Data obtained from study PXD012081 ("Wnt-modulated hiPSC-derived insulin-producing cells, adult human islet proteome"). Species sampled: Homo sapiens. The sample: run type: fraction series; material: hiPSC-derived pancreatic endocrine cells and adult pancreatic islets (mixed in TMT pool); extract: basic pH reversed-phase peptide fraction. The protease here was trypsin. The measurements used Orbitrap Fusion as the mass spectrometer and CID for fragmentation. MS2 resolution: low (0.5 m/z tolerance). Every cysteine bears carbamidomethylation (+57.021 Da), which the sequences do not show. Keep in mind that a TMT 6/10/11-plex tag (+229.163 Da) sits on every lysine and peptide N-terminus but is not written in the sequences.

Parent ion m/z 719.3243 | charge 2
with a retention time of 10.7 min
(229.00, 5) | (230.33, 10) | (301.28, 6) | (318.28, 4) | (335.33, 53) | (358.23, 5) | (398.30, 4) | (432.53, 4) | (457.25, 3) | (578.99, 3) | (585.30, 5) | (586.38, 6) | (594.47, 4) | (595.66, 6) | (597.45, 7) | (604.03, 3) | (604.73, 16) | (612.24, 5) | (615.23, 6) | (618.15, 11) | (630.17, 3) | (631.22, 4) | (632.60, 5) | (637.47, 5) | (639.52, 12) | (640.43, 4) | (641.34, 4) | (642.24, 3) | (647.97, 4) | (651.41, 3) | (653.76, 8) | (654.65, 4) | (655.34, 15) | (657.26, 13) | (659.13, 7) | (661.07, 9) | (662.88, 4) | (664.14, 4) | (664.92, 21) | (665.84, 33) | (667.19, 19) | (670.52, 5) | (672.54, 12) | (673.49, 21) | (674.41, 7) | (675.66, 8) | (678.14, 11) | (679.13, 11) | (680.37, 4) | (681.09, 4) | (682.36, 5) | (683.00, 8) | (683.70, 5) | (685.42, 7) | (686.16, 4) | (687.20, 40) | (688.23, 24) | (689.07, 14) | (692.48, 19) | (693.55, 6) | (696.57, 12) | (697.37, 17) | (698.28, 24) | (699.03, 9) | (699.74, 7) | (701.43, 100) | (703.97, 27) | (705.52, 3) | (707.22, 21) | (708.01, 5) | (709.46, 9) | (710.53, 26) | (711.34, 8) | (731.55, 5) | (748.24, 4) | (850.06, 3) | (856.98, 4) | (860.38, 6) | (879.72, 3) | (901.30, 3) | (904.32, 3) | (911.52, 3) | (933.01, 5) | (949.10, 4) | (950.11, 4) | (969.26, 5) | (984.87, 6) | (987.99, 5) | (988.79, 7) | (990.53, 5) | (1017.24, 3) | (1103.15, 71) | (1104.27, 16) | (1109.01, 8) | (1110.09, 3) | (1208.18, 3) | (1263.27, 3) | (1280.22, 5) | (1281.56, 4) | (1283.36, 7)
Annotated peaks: y2 +CR 335.33 | y5 +EQD 707.22 | b5 860.38 | b3-H2O 585.30 | b3-NH3 586.38 | a1 301.28 | parent-H2O++ 710.53
Top candidate: VCNQEQDCR - 98%
Formula: C52[13C]4H93N18[15N]O21S2 | Monoisotopic mass: 1436.6339 Da | Explained intensity: 12% | Cleavages seen: 3 of 8 | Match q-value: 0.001 | From protein: Very low-density lipoprotein receptor (VLDLR, P98155) | Residues: 337-345 | Organism: Homo sapiens | Precursor neutral mass: 1436.634 Da | Stretches of unproven order: V1-Q4, Q6-D7, C8-R9